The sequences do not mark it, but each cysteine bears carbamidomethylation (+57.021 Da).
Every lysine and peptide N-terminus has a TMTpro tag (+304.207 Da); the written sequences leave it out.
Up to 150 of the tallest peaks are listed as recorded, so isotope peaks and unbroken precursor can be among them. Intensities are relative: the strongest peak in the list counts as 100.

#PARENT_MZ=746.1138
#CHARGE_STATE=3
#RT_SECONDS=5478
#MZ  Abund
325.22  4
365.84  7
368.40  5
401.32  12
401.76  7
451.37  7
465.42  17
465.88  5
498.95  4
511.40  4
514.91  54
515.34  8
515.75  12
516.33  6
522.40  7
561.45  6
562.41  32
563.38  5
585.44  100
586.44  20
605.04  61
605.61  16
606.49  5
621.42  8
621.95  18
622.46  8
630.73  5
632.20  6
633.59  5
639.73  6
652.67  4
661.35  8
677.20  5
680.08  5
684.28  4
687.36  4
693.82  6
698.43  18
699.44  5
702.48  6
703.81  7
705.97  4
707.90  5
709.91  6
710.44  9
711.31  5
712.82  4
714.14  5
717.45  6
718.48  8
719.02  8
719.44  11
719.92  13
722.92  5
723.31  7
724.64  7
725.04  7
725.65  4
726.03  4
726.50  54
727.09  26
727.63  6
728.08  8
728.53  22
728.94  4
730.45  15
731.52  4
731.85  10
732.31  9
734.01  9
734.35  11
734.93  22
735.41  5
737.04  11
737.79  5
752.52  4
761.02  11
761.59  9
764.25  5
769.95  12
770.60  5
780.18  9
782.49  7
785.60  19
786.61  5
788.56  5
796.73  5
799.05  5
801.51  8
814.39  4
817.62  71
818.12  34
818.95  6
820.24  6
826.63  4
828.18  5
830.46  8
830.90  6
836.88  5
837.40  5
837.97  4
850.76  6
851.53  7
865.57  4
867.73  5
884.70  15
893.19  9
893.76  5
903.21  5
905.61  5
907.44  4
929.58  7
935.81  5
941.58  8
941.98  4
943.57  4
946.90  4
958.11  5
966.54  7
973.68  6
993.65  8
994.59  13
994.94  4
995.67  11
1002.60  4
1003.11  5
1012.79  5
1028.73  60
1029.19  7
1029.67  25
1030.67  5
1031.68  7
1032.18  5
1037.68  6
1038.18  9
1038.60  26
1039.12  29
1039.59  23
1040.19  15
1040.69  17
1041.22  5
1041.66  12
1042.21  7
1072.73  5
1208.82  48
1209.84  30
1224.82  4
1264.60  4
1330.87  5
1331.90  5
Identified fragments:
- 401.32: y3
- 514.91: b8++
- 562.41: b3
- 585.44: y5
- 586.44: y5 13C
- 605.04: y11++
- 698.43: y6
- 699.44: y6 13C
- 726.50: b12++
- 730.45: b5
- 731.52: b5 13C
- 761.02: b13-H2O++
- 769.95: b13++
- 785.60: y7
- 786.61: y7 13C
- 801.51: b6
- 817.62: b14-H2O++
- 884.70: y8
- 929.58: b7
- 1028.73: b8
- 1208.82: y11
- 1209.84: y11 13C
- 1224.82: b10
Match: GSIPAAQVPVQVSIPSLIR [very strong, 99%]
Modified residues: only the fixed ones; Formula: C95[13C]7H175N25[15N]2O28; Calculated mass: 2235.3275 Da; Precursor error: -3.6 ppm; Bond coverage: 11 of 18; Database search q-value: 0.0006; Protein match: Zinc finger protein 318 (ZNF318, Q5VUA4); Organism: Homo sapiens; Observed mass: 2235.320 Da; Residues whose order the peaks leave open: G1-I3, P4-A5, P9-V10, P15-S16, L17-R19

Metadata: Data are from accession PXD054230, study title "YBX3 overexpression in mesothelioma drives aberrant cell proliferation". The sample originates from Homo sapiens. The sample: material: cultured cells; extract: OOPS interface (RNA-bound proteins); mixed conditions: mesothelioma patient-derived cell lines 7T, 8T, 13T and healthy primary control cells. Protein digestion was performed with trypsin. Fragment spectra were generated by CID and measured on Orbitrap Fusion Lumos. The fragment scans are low resolution (about ±0.5 m/z).